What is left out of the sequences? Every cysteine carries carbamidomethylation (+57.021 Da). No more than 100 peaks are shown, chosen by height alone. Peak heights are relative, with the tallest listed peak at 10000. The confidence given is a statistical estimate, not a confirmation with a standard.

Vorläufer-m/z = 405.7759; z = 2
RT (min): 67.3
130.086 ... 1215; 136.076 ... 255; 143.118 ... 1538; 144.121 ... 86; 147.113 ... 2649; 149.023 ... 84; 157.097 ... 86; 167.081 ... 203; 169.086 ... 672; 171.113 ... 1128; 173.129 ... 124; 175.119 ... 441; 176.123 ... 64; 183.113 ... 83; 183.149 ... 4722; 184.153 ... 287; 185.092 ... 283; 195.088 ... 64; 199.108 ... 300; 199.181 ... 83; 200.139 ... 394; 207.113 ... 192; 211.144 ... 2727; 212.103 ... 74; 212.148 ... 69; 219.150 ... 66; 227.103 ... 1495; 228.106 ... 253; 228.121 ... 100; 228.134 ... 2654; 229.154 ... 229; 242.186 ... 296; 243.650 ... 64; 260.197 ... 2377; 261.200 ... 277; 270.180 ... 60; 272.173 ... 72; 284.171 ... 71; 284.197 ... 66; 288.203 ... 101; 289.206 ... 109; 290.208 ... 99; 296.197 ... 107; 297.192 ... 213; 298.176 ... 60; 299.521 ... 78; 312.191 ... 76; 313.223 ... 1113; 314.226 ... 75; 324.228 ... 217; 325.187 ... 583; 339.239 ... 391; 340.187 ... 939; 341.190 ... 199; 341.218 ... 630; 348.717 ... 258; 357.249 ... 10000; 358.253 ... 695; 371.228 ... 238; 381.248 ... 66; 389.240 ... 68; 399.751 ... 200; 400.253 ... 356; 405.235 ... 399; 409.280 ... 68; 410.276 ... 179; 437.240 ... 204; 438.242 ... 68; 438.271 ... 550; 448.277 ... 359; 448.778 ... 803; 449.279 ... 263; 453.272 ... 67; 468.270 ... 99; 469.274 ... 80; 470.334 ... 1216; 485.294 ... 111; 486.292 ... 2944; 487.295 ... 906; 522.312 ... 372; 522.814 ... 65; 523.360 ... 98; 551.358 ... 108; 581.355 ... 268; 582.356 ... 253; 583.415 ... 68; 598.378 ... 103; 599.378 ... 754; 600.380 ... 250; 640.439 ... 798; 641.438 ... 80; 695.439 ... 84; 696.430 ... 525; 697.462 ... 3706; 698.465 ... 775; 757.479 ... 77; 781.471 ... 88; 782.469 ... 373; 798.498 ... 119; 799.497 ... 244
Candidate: IGGIIPIK (0.99)
PTMs: none | Elemental formula: C39H71N9O9 | Calculated mass: 809.5375 Da | Precursor mass error: -0.3 ppm | Backbone bonds with an ion: 7 of 7 | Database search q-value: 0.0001 | Source protein: Plastid lipid-associated protein/fibrillin conserved domain-containing protein (KK1_017730, A0A151T831) | Residues: 186-193 | Taxon: Cajanus cajan
Assigned peaks: 357.249 = y3 | 183.149 = internal IP-CO | 697.462 = y7 | 211.144 = internal IP | 228.134 = b3 | 147.113 = y1 | 260.197 = y2 | 143.118 = a2 | 470.334 = y4 | 130.086 = y1-NH3 | 171.113 = b2 | 313.223 = a4 | 640.439 = y6 | 698.465 = y7 13C | 358.253 = y3 13C | 341.218 = b4 | 200.139 = a3 | 339.239 = y3-H2O | 242.186 = y2-H2O | 184.153 = internal IP-CO 13C | 261.200 = y2 13C | 324.228 = internal IIP | 551.358 = b6 | 523.360 = a6 | 144.121 = a2 13C | 641.438 = y6 13C | 314.226 = a4 13C | 212.148 = internal IP 13C | 583.415 = y5 | 381.248 = internal GIIP | 284.197 = internal GII

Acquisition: Source organism: Cajanus cajan. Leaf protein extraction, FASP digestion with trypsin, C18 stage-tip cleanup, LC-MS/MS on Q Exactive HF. Proteins were proteolysed with trypsin. The data come from Q Exactive HF.